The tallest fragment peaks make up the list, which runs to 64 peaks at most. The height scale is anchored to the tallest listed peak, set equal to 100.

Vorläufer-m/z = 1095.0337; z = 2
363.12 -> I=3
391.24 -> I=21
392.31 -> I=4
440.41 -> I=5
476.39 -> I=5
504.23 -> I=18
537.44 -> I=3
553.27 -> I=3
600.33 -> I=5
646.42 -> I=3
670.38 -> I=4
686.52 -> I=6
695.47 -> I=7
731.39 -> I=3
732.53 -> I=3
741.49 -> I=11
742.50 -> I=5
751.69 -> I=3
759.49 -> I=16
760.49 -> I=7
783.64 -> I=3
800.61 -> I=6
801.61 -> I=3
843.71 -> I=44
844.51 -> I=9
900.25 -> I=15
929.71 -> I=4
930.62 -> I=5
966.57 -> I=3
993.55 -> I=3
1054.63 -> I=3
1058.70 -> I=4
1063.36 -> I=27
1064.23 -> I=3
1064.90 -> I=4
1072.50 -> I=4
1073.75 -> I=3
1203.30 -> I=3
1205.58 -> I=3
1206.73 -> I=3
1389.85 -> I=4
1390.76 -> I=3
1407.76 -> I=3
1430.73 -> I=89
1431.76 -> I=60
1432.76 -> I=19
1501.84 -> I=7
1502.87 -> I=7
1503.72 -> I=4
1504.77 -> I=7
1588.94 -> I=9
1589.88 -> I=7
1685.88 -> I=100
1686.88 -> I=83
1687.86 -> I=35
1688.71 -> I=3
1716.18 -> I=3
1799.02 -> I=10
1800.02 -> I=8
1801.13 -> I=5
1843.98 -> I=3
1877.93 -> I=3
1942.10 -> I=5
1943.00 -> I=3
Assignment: M(+15.99)GWLPSAPQFEENPLEVTK
Assignment confidence: 99%
Molecular formula: C99H149N23O31S | Calculated monoisotopic mass: 2188.0511 Da | Precursor mass error: +0.8 ppm | Backbone bonds with an ion: 12 of 18
Explained peaks: 391.24: b3 | 392.31: b3 13C | 476.39: y4 | 504.23: b4 | 670.38: b6-H2O | 686.52: y6 | 731.39: a7 | 741.49: b7-H2O | 742.50: b7-H2O 13C | 751.69: y13^2 | 759.49: b7 | 760.49: b7 13C | 800.61: y7 | 801.61: y7 13C | 843.71: y15^2 | 900.25: y16^2 | 929.71: y8 | 966.57: b9-H2O | 1058.70: y9 | 1205.58: y10 | 1206.73: y10 13C | 1389.85: b12 | 1390.76: b12 13C | 1430.73: y12 | 1431.76: y12 13C | 1501.84: y13 | 1502.87: y13 13C | 1503.72: b13 | 1588.94: y14 | 1589.88: y14 13C | 1685.88: y15 | 1686.88: y15 13C | 1799.02: y16 | 1800.02: y16 13C | 1942.10: b17 | 1943.00: b17 13C

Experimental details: Species in the dataset: Bathymodiolus thermophilus and Bathymodiolus azoricus. The peptides result from digestion with trypsin. Fragment tolerance: 0.5 m/z.